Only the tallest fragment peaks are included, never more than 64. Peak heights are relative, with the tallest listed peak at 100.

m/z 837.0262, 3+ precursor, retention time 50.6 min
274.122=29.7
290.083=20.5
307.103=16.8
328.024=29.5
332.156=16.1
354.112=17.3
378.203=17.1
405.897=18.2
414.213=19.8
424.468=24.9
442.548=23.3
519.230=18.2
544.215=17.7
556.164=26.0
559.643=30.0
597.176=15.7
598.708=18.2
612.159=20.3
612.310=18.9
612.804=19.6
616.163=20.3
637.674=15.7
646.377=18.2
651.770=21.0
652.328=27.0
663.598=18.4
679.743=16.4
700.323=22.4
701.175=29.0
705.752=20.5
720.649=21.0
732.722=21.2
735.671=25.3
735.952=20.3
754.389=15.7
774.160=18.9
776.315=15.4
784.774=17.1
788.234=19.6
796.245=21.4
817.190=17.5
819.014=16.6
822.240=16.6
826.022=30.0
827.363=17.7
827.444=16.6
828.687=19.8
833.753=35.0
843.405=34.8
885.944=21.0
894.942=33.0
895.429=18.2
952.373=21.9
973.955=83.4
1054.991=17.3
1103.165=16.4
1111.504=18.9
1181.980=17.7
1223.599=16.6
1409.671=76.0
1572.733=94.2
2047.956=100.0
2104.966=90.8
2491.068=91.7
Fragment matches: 652.328 [y5], 1223.599 [y10], 612.310 [y10^2+], 1409.671 [y12], 1572.733 [y13], 843.405 [y14^2+], 973.955 [y16^2+], 2047.956 [y17], 2104.966 [y18], 290.083 [b2], 1181.980 [b20^2+], 378.203 [internal TIY], 414.213 [internal HYI]
Ranked matches:
#1 EC[Carbamidomethyl]DGTC[Carbamidomethyl]TIYGEGHYITFDDKK, probability 0.99
Modifications: carbamidomethylation on C2 and carbamidomethylation on C6
Molecular formula: C107H157N27O39S2
Theoretical neutral mass: 2508.0573 Da
Explained intensity: 35%
Bonds covered: 10 of 20
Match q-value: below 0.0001
Measured neutral mass: 2508.057 Da
Stretches of unproven order: E1-C2, C6-T7, G10-E11, G12-T16, F17-K20

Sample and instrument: Protein digestion was performed with trypsin. For these measurements the instrument was timsTOF Pro.